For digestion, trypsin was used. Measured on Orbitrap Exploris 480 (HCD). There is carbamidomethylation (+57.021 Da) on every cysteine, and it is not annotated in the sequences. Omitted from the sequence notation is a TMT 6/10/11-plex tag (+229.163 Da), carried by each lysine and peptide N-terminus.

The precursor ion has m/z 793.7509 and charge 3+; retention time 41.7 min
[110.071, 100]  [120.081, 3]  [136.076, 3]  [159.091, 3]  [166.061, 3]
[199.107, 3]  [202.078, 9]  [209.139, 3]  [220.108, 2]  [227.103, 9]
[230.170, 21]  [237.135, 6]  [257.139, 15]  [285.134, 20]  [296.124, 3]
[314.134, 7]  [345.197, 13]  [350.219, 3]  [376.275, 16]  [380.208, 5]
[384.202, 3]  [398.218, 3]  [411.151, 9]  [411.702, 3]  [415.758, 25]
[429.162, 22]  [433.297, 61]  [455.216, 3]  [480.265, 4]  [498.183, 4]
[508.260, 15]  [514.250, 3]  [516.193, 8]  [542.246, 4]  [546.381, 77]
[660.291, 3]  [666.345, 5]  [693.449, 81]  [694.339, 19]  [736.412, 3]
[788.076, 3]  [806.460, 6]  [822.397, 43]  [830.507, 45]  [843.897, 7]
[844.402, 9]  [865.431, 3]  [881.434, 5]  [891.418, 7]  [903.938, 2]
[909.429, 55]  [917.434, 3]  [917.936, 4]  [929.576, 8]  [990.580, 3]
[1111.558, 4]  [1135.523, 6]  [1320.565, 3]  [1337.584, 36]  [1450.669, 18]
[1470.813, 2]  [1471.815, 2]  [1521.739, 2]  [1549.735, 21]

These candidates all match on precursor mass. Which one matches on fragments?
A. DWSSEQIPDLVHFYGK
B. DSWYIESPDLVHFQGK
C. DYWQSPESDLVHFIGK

Choose C, DYWQSPESDLVHFIGK. Number of matched b and y ions: 3 for A, 3 for B and 19 for C.

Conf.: 0.99
Annotation:
- 376.275: y1
- 433.297: y2
- 546.381: y3
- 693.449: y4
- 830.507: y5
- 415.758: y5++
- 929.576: y6
- 1470.813: y11
- 345.197: b1
- 508.260: b2
- 694.339: b3
- 822.397: b4
- 909.429: b5
- 1135.523: b7
- 1337.584: b9
- 1450.669: b10
- 1549.735: b11
- 843.897: b12++
- 917.434: b13++
- 891.418: b5-H2O
- 1320.565: b9-NH3
- 480.265: a2
- 666.345: a3
- 881.434: a5
- 1521.739: a11
- 788.076: precursor-NH3+++
- 199.107: int PE-CO
- 209.139: int VH-CO
- 227.103: int PE
- 237.135: int VH
- 257.139: int HF-CO
- 285.134: int HF
- 296.124: int SPE-H2O
- 314.134: int SPE
- 350.219: int LVH
- 384.202: int VHF
- 398.218: int HFI
- 429.162: int PESD
- 542.246: int PESDL
- 110.071: H immonium
- 120.081: F immonium
- 136.076: Y immonium
- 159.091: W immonium
- 230.170: intact tag
- 844.402: b12++ 13C
- 917.936: b13++ 13C
- 1471.815: y11 13C